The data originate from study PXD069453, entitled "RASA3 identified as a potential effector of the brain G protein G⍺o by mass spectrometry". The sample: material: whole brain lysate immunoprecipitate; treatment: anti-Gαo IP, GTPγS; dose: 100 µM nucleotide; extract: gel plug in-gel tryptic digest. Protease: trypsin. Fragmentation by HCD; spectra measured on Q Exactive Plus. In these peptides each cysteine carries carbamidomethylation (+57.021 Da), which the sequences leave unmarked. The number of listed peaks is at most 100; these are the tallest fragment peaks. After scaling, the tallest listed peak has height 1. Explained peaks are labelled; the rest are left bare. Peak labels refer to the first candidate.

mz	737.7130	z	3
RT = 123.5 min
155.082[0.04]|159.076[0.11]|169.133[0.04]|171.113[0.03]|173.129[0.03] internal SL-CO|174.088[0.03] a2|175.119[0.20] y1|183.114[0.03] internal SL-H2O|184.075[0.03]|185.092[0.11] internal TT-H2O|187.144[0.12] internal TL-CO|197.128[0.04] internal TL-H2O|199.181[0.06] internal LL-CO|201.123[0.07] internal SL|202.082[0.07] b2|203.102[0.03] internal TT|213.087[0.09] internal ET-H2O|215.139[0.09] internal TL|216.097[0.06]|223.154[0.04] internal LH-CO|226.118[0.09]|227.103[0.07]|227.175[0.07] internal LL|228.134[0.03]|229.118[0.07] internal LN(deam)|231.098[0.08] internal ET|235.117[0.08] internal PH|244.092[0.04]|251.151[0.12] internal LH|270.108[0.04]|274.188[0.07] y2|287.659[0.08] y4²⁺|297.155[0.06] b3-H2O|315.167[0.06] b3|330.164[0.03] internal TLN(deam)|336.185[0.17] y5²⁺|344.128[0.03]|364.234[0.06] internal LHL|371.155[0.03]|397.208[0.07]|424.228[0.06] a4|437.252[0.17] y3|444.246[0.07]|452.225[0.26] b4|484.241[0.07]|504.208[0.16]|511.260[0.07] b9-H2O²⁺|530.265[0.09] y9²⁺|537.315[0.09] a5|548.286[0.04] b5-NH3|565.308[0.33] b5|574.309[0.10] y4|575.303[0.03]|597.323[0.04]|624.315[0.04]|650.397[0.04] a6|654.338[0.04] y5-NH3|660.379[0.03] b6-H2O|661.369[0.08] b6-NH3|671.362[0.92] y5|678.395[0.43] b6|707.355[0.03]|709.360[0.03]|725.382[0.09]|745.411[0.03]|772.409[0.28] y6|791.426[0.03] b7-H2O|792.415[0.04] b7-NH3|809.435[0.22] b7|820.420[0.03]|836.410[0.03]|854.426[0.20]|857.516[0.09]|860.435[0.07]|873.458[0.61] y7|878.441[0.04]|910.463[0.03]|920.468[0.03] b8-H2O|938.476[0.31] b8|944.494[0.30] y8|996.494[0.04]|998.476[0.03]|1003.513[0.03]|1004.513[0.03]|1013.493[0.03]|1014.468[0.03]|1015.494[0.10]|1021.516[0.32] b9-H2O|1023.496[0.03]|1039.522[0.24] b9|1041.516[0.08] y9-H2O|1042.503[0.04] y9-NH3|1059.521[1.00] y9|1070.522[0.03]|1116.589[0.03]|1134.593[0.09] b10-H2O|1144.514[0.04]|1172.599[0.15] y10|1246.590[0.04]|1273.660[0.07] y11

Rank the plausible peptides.
#1 NSLHLLMETLN(deam)ATTPHYVR (firm)

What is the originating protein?
Unconventional myosin-Va (Myo5a, Q99104), residues 641 to 659.

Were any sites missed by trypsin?
None present.

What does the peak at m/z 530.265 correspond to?
Peak m/z 530.265 -> y9²⁺: the last 9 residues (NATTPHYVR), charge 2+.

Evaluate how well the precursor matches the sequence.
The theoretical value, m/z 737.7124, yields a relative error of +0.8 ppm.